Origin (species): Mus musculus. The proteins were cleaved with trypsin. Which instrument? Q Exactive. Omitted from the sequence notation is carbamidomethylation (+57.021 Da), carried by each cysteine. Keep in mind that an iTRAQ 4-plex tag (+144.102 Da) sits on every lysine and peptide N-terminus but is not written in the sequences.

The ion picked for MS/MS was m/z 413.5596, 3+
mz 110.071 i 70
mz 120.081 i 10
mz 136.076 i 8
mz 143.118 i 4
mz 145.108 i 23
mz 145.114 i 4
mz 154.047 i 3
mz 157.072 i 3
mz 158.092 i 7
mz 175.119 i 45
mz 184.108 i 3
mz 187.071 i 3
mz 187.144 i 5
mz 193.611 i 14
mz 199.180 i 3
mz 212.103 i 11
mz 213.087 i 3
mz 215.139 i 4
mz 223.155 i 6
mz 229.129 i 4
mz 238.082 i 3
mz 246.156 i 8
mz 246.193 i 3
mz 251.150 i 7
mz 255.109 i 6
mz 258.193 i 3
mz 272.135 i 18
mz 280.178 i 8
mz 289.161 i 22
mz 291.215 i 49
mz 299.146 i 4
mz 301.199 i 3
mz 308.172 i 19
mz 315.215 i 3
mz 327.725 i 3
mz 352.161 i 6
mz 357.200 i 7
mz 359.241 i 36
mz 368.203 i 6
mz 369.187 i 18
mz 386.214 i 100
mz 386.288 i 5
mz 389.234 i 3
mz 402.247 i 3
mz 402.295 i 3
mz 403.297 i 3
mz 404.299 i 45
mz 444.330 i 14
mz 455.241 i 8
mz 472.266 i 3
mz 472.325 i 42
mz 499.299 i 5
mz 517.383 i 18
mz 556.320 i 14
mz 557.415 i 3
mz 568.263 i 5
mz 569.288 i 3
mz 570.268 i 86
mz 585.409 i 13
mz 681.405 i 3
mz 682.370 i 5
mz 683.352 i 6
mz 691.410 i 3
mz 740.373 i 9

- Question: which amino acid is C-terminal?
  Arginine (R).

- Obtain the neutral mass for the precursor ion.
  1237.657 Da [(m/z − 1.00728) × 3].

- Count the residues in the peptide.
  9 amino acid residues.

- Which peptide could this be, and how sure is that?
  YFDLGLPNR (prob. 99%)

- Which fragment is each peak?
  120.081 = imm(F), 136.076 = imm(Y), 145.108 = intact tag, 158.092 = y1-NH3+, 175.119 = y1+, 184.108 = PN-CO internal, 193.611 = y3++, 212.103 = PN internal, 272.135 = y2-NH3+, 280.178 = a1+, 289.161 = y2+, 308.172 = b1+, 368.203 = y3-H2O+, 369.187 = y3-NH3+, 386.214 = y3+, 455.241 = b2+, 499.299 = y4+, 556.320 = y5+, 570.268 = b3+, 683.352 = b4+, 740.373 = b5+

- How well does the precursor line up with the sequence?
  The error is -0.6 ppm, given a calculated m/z of 413.5598.

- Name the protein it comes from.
  Isocitrate dehydrogenase [NADP], mitochondrial (Idh2, P54071), residues 81 to 89.

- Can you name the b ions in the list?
  b1, b2, b3, b4 and b5.